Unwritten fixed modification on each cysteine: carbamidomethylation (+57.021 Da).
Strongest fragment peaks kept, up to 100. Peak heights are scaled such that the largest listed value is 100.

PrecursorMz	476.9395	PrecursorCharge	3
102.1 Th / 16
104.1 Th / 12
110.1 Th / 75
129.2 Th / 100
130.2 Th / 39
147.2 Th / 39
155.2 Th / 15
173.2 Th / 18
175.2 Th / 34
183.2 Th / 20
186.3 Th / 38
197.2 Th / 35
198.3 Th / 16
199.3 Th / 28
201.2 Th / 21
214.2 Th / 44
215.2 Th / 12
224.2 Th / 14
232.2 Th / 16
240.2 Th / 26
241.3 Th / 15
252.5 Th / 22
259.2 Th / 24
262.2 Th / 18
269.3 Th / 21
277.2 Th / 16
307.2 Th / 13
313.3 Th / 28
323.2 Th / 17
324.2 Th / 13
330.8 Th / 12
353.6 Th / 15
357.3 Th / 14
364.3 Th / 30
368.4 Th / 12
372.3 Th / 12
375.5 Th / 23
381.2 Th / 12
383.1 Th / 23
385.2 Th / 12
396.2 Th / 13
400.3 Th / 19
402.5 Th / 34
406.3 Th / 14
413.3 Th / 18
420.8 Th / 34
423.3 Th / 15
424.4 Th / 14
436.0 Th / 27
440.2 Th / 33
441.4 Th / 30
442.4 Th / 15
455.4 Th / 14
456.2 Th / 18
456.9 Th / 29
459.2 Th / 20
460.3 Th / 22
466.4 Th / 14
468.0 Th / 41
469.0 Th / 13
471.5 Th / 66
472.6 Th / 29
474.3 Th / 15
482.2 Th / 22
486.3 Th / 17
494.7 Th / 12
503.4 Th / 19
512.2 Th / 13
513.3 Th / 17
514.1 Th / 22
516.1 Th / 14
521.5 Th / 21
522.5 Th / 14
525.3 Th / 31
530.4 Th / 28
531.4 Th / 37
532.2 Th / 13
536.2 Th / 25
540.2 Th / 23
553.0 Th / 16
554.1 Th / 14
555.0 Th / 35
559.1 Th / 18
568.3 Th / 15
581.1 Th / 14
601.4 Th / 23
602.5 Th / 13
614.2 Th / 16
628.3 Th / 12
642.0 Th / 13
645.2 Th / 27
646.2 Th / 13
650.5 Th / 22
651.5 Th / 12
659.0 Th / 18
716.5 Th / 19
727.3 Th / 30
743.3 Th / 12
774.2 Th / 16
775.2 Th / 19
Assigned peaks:
147.2 y1 +K
262.2 y2 +D
503.4 y4 +KI
601.4 y10++
129.2 y1-H2O
642.0 b11++ or y11-H2O++
First choice: KVNVVEQEKIDK (likely, 75%); else QENIELGEKLKK (unlikely, 20%)
Another sequence also explains some of the peaks.

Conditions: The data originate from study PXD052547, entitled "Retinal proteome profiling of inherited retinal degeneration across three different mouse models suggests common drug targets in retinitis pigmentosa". Organism of origin: Mus musculus. Sample conditions: material: retina; genotype: RhoP23H/WT heterozygous; health: retinitis pigmentosa model (autosomal dominant). Digestion enzyme: trypsin. Fragmentation: HCD; instrument: Orbitrap Fusion Lumos. The fragment scans are low resolution (about ±0.5 m/z).